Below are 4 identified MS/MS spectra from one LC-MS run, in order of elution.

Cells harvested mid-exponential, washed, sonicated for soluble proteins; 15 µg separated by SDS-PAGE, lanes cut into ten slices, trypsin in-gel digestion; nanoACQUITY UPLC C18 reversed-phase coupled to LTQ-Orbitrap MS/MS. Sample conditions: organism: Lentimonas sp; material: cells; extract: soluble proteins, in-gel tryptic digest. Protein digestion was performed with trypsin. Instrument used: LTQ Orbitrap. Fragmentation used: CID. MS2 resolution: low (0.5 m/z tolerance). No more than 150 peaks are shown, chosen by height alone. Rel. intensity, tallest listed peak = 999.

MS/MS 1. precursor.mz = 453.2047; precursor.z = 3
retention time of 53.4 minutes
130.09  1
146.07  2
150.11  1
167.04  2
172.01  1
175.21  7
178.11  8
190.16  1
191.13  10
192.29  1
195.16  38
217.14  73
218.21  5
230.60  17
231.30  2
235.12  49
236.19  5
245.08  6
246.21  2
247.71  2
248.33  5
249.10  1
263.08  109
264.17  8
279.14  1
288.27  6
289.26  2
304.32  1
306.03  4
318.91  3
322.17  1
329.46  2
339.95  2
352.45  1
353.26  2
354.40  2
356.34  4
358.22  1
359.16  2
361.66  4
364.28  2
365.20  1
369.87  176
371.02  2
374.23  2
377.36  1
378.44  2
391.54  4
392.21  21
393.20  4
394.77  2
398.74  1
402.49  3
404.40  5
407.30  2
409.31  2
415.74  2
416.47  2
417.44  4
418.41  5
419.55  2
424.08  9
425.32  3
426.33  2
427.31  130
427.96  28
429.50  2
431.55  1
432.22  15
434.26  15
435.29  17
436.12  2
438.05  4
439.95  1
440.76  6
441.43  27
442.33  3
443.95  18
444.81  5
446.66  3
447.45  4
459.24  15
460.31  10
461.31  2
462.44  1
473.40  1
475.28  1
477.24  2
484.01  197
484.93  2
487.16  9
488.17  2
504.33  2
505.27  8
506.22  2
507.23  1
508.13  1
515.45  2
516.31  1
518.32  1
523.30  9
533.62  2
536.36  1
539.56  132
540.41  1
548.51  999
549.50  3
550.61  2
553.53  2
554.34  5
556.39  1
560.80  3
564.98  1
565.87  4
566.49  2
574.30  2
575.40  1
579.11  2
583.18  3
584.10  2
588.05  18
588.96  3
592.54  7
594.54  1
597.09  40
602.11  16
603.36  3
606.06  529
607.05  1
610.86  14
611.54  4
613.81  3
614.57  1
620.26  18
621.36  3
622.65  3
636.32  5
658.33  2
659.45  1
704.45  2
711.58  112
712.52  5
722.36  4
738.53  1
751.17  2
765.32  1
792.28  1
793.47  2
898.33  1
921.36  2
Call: FDELDYDRER
P(correct): 99%
Ions assigned: 369.87 [y(5)^2+], 427.31 [y(6)^2+ +D], 484.01 [y(7)^2+ +L], 548.51 [y(8)^2+ +E], 606.06 [y(9)^2+ +D], 263.08 [b(2) +FD], 235.12 [a(2)], 539.56 [y(8)-18^2+ or y(8)-17^2+]

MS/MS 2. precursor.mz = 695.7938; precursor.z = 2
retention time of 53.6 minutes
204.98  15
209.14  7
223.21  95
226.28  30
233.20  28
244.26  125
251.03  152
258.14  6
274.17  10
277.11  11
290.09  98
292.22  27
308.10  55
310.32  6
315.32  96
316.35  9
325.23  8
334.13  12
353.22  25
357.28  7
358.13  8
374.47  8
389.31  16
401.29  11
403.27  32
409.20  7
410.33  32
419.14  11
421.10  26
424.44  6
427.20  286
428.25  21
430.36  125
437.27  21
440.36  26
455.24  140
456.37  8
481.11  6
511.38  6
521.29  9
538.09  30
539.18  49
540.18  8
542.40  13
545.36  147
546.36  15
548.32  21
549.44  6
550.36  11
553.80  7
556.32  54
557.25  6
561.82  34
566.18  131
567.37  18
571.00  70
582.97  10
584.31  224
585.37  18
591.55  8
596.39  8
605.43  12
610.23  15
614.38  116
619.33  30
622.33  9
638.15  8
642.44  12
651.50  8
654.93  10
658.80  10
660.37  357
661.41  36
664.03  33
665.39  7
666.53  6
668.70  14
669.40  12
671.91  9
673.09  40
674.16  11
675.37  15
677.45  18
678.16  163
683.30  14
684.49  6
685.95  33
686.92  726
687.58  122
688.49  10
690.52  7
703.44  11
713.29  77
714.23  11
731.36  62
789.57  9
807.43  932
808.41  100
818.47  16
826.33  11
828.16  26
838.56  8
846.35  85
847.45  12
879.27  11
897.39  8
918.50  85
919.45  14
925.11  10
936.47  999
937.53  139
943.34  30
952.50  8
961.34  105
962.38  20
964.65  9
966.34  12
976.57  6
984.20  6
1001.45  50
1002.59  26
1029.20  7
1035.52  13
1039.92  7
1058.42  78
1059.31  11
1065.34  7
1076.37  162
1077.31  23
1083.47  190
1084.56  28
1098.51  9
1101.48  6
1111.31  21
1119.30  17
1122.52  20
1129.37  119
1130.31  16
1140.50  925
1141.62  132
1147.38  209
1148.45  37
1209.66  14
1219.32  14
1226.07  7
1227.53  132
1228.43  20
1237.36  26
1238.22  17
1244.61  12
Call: YSGFEFDDDAPK
P(correct): 99%
Ions assigned: 244.26 [y(2) +PK], 315.32 [y(3) +A], 430.36 [y(4) +D], 545.36 [y(5) +D], 660.37 [y(6) +D], 807.43 [y(7) +F], 936.47 [y(8) +E], 1083.47 [y(9) +F], 1140.50 [y(10) +G], 571.00 [y(10)^2+], 1227.53 [y(11) +S], 614.38 [y(11)^2+], 251.03 [b(2) +YS], 308.10 [b(3) +G], 455.24 [b(4) +F], 584.31 [b(5) +E], 731.36 [b(6) +F], 846.35 [b(7) +D], 961.34 [b(8) +D], 1076.37 [b(9) +D], 1147.38 [b(10) +A], 226.28 [y(2)-18], 918.50 [y(8)-18], 233.20 [b(2)-18], 290.09 [b(3)-18], 437.27 [b(4)-18], 566.18 [b(5)-18], 713.29 [b(6)-18], 943.34 [b(8)-18], 1058.42 [b(9)-18], 1129.37 [b(10)-18], 223.21 [a(2)], 427.20 [a(4)], 556.32 [a(5)], 686.92 [precursor-18^2+], 456.37 [b(4) isotope], 546.36 [y(5) isotope], 567.37 [b(5)-18 isotope], 585.37 [b(5) isotope], 661.41 [y(6) isotope], 714.23 [b(6)-18 isotope], 808.41 [y(7) isotope], 847.45 [b(7) isotope], 937.53 [y(8) isotope], 962.38 [b(8) isotope], 1059.31 [b(9)-18 isotope], 1077.31 [b(9) isotope], 1084.56 [y(9) isotope], 1130.31 [b(10)-18 isotope], 1141.62 [y(10) isotope], 1148.45 [b(10) isotope], 1228.43 [y(11) isotope]

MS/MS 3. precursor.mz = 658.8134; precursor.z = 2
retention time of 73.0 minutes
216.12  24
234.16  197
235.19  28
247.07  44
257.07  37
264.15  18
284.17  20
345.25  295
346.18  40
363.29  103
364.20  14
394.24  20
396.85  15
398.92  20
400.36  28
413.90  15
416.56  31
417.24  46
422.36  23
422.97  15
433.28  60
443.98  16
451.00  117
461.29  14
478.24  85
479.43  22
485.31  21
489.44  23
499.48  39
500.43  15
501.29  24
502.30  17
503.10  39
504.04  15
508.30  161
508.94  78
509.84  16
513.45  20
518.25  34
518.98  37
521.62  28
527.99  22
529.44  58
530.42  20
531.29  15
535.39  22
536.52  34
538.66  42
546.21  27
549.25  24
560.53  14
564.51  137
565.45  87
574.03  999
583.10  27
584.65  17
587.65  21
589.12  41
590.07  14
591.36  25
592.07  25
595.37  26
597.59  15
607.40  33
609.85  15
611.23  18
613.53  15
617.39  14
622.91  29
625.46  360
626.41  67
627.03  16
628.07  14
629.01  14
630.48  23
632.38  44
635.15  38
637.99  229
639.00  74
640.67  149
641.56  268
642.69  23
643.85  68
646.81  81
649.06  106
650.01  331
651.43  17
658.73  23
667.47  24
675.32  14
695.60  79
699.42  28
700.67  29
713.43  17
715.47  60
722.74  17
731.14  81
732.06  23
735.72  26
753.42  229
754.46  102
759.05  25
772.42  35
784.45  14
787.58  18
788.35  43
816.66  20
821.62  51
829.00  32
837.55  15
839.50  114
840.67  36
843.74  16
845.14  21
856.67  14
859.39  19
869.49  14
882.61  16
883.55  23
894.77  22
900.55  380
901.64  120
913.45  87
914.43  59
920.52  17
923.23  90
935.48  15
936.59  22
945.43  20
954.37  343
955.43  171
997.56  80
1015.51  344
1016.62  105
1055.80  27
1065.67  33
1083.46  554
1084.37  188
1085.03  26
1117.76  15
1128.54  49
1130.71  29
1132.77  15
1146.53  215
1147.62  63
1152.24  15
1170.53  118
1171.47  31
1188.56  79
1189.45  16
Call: GLMDFKFDESK
P(correct): 99%
Ions assigned: 234.16 [y(2) +SK], 363.29 [y(3) +E], 478.24 [y(4) +D], 625.46 [y(5) +F], 753.42 [y(6) +K], 900.55 [y(7) +F], 451.00 [y(7)^2+], 1015.51 [y(8) +D], 508.30 [y(8)^2+], 1146.53 [y(9) +M], 574.03 [y(9)^2+], 417.24 [b(4)], 839.50 [b(7) +FKF], 954.37 [b(8) +D], 1083.46 [b(9) +E], 1170.53 [b(10) +S], 345.25 [y(3)-18], 607.40 [y(5)-18], 997.56 [y(8)-18], 1128.54 [y(9)-18], 546.21 [b(5)-18], 650.01 [precursor-18^2+], 364.20 [y(3) isotope], 479.43 [y(4) isotope], 626.41 [y(5) isotope], 754.46 [y(6) isotope], 840.67 [b(7) isotope], 901.64 [y(7) isotope], 955.43 [b(8) isotope], 1016.62 [y(8) isotope], 1084.37 [b(9) isotope], 1147.62 [y(9) isotope], 1171.47 [b(10) isotope]

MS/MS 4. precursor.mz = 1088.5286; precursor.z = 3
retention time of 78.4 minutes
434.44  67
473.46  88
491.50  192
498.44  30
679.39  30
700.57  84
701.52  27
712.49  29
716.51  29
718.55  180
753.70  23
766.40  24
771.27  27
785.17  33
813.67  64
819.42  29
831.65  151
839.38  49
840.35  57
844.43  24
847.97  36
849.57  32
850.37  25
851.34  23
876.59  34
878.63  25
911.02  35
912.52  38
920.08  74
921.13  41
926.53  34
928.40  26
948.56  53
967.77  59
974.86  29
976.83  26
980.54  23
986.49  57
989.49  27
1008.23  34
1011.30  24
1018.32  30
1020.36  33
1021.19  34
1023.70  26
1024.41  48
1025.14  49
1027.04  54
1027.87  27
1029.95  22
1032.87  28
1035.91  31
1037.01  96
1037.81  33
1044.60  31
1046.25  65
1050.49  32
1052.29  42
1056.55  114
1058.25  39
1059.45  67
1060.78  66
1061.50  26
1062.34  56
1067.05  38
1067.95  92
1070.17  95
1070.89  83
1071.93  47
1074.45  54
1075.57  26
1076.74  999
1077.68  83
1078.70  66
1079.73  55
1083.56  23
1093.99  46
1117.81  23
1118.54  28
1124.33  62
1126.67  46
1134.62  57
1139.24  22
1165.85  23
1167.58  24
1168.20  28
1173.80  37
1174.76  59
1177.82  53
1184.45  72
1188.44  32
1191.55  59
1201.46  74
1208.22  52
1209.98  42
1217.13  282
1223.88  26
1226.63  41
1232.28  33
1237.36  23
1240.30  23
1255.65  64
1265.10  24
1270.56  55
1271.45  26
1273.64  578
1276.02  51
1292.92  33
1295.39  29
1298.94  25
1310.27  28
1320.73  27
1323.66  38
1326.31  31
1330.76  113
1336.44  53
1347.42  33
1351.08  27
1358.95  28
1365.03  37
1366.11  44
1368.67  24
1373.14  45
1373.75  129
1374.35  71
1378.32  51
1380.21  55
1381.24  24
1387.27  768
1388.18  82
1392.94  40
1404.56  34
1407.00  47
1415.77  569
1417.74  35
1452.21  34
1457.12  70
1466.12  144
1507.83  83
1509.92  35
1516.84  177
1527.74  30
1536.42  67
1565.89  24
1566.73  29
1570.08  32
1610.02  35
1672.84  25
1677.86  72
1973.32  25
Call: NSGVEAVIEGVGDHALEYMTGGM[Oxidation]VINLGTTGR
P(correct): 90%
Ions assigned: 434.44 [y(4)], 491.50 [y(5) +G], 718.55 [y(7) +NL], 831.65 [y(8) +I], 1292.92 [y(13)], 1076.74 [y(20)^2+], 1677.86 [b(17)], 1037.01 [b(20)^2+ +YMT], 1217.13 [b(24)^2+], 1273.64 [b(25)^2+ +I], 1330.76 [b(26)^2+ +N], 1387.27 [b(27)^2+ +L], 1415.77 [b(28)^2+ +G], 1466.12 [b(29)^2+ +T], 1516.84 [b(30)^2+ +T], 473.46 [y(5)-18], 700.57 [y(7)-18], 1067.95 [y(20)-18^2+], 1056.55 [b(21)-18^2+], 1507.83 [b(30)-18^2+]